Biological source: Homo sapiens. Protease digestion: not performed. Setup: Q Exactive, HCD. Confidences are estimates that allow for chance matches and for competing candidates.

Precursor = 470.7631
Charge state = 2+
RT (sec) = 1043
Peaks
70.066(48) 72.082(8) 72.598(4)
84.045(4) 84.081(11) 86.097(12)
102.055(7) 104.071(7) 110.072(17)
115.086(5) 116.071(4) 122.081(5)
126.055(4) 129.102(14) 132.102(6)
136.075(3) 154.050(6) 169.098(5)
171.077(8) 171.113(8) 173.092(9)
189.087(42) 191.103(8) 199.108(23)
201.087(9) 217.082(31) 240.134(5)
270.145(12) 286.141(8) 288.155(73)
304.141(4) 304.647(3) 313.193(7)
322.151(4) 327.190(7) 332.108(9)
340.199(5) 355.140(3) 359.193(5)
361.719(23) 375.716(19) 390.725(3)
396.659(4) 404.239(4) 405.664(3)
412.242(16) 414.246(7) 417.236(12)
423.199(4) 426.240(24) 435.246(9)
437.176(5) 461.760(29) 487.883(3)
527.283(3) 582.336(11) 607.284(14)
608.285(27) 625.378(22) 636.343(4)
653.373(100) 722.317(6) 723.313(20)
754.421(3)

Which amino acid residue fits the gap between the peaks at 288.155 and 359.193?
The gap is 71.038, which matches alanine (A), residue mass 71.037.

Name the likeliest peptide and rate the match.
- REKPAAPTA (high, 99%)

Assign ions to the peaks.
70.066 = immonium P, 84.045 = immonium E-H2O, 84.081 = immonium K-NH3, 102.055 = immonium E, 169.098 = internal PA, 171.113 = internal PT-CO, 173.092 = y2-H2O, 191.103 = y2, 199.108 = internal PT, 240.134 = internal PAA, 270.145 = y3-H2O, 288.155 = y3, 327.190 = b6 2+, 359.193 = y4, 375.716 = b7 2+, 414.246 = b3, 417.236 = b8-H2O 2+, 426.240 = b8 2+, 461.760 = precursor-H2O 2+, 527.283 = y6, 582.336 = b5, 625.378 = a6, 636.343 = b6-NH3, 653.373 = b6

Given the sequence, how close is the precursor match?
The calculated m/z is 470.7642, so the error is -2.3 ppm.

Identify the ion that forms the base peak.
m/z 653.373: b6, the first 6 residues (REKPAA), charge 1+.

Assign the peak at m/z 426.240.
You are looking at b8 2+ at m/z 426.240, which corresponds to the first 8 residues (REKPAAPT), charge 2+.